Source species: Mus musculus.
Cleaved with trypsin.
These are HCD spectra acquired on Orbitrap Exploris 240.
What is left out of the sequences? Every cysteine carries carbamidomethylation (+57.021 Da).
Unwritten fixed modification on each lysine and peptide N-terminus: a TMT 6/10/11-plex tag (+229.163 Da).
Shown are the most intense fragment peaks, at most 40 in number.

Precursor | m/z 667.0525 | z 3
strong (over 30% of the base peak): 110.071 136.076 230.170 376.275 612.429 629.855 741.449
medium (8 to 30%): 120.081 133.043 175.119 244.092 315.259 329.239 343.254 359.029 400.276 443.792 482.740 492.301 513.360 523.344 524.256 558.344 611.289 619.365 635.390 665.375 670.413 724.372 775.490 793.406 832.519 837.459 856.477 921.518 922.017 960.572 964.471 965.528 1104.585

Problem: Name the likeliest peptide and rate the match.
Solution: IAKDEGAN(deam)AFFK (confidence 99%)

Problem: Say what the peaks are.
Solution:
376.275 → y1
523.344 → y2
670.413 → y3
741.449 → y4
856.477 → y5
343.254 → b1
443.792 → b4^2+
629.855 → b8^2+
665.375 → b9^2+
315.259 → a1
244.092 → int. GAN(deam)
120.081 → immonium F
230.170 → tag ion